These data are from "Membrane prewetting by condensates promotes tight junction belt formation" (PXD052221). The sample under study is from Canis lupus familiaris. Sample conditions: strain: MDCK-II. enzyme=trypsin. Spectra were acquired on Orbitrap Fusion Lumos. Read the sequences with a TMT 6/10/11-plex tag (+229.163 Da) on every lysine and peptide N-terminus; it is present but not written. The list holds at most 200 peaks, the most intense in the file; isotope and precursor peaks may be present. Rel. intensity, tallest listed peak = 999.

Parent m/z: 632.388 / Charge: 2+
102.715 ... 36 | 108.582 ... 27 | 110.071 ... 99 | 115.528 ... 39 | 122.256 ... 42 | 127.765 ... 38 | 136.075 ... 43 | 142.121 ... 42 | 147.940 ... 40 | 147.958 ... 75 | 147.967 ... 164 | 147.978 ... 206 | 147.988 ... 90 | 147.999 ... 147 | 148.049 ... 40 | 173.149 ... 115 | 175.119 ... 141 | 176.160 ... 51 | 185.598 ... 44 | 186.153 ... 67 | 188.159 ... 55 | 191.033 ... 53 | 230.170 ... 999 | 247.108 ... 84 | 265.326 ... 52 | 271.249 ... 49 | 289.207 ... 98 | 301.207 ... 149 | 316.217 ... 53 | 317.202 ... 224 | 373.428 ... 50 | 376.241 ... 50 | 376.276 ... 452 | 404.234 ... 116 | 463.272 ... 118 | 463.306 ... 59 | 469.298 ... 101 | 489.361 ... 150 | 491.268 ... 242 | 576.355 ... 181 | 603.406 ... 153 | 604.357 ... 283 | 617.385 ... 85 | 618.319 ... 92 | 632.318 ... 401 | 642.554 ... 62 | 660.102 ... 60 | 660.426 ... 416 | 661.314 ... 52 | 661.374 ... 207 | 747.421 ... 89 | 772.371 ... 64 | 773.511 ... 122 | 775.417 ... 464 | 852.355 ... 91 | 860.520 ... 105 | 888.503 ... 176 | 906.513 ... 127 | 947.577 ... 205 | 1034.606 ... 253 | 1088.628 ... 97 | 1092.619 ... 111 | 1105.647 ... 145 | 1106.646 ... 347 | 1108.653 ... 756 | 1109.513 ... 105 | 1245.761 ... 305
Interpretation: SSSLGNLK
How sure: 99%
Close rivals: none in contention
PTMs: only the fixed ones | Formula: C49[13C]8H100N12[15N]2O17 | Calculated monoisotopic mass: 1262.7600 Da | Bonds covered: 7 of 7 | Protein match: PPFIA binding protein 1 (PPFIBP1, A0A8C0Z1S3) | Location: 478-485 | Taxon: Canis lupus | Observed mass: 1262.761 Da | Order not fixed by the main ion series: none
Interpreted peaks: y1 (376.276), y2 (489.361), y3 (603.406), y4 (660.426), y5 (773.511), y7 (947.577), b1 (317.202), b2 (404.234), b3 (491.268), b4 (604.357), b5 (661.374), b6 (775.417), b7 (888.503), a1 (289.207), a2 (376.241), a3 (463.272), a4 (576.355), a6 (747.421), tag ion (230.170)